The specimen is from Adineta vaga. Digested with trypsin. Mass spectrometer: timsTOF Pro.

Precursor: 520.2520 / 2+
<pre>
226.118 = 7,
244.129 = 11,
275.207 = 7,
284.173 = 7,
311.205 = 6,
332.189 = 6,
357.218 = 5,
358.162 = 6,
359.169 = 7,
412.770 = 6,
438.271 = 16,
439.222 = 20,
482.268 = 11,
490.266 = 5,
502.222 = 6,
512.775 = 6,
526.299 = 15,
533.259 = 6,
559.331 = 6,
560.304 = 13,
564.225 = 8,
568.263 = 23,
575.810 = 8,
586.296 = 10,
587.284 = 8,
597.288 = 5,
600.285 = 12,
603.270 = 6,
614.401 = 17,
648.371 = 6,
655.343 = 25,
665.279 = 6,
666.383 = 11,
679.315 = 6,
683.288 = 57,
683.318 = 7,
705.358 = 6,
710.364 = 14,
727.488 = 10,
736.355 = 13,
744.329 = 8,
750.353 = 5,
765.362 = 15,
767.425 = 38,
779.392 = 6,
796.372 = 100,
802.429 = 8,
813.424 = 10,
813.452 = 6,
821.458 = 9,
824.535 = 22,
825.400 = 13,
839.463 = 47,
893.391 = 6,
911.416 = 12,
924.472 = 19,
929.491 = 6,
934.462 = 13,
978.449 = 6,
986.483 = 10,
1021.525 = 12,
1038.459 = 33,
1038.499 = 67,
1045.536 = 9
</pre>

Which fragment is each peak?
439.222 y3 +YEK | 568.263 y4 +E | 683.288 y5 +D | 796.372 y6 +L | 924.472 y7 +K | 244.129 b2 +DK | 357.218 b3 +L | 893.391 b7 | 665.279 y5-H2O | 226.118 b2-H2O | 358.162 int(LDE)

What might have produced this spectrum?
{"DKLDEYEK": "near certain"}

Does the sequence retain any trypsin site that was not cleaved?
Total missed: 1 (after K2).

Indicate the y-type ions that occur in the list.
y3, y4, y5, y6 and y7.

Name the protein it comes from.
AAA+ ATPase domain-containing protein (EDS130_LOCUS22732, A0A814SV53, Adineta ricciae), residues 171 to 178; the same sequence is also encoded elsewhere (other genes: 10).